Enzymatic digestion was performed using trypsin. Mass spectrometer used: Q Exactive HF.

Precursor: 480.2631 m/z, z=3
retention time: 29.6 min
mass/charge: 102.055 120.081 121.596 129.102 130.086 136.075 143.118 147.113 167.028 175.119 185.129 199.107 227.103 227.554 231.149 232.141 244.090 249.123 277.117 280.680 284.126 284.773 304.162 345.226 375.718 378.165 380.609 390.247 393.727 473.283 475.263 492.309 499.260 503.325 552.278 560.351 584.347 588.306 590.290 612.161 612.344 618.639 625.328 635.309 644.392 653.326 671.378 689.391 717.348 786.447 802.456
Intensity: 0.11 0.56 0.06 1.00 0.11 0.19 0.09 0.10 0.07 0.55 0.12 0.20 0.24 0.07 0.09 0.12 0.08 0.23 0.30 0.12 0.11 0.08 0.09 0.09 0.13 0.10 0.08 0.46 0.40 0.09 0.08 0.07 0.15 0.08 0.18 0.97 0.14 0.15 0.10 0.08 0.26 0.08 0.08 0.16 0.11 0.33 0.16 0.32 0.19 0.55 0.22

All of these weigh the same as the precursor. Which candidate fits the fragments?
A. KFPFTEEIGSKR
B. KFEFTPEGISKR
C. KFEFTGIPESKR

B, namely KFEFTPEGISKR.

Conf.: 0.99
Assignments: 560.35 is y5+ | 120.08 is F immonium | 786.45 is y7+ | 175.12 is y1+ | 390.25 is y3+ | 393.73 is y7++ | 653.33 is b5+ | 689.39 is y6+ | 277.12 is FE internal | 227.10 is PE internal | 249.12 is FT internal | 199.11 is TP internal | 552.28 is b4+ | 635.31 is b5-H2O+ | 671.38 is y6-H2O+ | 280.68 is y5++ | 102.06 is E immonium | 284.13 is PEG internal | 378.17 is EFT internal | 503.33 is y4+